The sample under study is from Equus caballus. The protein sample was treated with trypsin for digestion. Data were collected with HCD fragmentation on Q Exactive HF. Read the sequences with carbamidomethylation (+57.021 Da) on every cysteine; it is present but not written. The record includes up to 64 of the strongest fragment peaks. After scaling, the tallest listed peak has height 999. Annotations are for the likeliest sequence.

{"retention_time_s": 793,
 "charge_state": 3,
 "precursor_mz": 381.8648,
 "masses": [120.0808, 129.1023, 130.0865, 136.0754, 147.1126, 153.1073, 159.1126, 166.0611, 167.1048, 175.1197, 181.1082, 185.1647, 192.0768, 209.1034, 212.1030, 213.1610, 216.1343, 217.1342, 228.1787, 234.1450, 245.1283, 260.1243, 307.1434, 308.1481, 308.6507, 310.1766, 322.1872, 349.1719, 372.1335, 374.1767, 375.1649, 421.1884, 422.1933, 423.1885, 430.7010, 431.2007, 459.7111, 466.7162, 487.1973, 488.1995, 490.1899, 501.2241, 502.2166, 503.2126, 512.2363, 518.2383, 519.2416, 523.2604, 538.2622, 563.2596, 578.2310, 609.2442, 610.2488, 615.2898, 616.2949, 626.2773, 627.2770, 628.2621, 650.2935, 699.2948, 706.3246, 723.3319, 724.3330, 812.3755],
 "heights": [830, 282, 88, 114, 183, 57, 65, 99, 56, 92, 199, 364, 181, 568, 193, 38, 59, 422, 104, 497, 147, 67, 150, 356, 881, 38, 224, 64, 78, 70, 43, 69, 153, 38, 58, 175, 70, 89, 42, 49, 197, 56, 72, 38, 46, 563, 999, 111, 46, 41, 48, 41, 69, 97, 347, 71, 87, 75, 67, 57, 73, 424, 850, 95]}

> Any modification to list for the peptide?
Modifications to report: none.

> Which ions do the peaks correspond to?
* 147.1126 = y1 +K
* 234.1450 = y2 +S
* 349.1719 = y3 +D
* 512.2363 = y4 +Y
* 626.2773 = y5 +N
* 723.3319 = y6 +P
* 430.7010 = y7++ +H
* 213.1610 = b2 +VI
* 129.1023 = y1-H2O
* 130.0865 = y1-NH3
* 216.1343 = y2-H2O
* 185.1647 = a2
* 136.0754 = Imm-Y

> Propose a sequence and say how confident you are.
VIAHPNYDSK, 0.99

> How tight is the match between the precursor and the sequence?
Using the theoretical m/z of 381.8646, one obtains an error of +0.5 ppm.

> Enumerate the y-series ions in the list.
y1, y2, y3, y4, y5, y6 and y7.

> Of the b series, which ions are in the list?
b2.

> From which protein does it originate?
Transmembrane serine protease 2 (TMPRSS2, A0A9L0T1K7), residues 329 to 338.